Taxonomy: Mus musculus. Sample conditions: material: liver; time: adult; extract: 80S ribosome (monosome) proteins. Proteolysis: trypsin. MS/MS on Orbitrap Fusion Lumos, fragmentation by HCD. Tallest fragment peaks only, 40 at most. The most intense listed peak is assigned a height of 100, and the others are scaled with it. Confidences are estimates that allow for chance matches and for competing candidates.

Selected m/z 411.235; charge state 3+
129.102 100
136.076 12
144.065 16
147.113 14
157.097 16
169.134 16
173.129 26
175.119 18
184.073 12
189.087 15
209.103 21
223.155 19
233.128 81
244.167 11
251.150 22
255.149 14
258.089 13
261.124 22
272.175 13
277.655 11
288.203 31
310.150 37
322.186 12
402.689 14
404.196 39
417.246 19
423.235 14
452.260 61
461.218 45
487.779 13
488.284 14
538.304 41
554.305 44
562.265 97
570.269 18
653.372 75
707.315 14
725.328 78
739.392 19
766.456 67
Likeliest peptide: [Carbamyl]-ITAHLVHELR (85%)
Bond coverage: 9 of 9
Taxon: Mus musculus
Neutral mass: 1230.683 Da
Fragment matches:
- a1, 129.102
- b1, 157.097
- y1, 175.119
- internal AH, 209.103
- internal HL-CO, 223.155
- internal HL, 251.150
- y4++, 277.655
- y2, 288.203
- internal TAH, 310.150
- internal AHL, 322.186
- y3, 417.246
- internal TAHL, 423.235
- y7++, 452.260
- y8++, 487.779
- y8++ isotope, 488.284
- y9++, 538.304
- y4, 554.305
- y5, 653.372
- y6, 766.456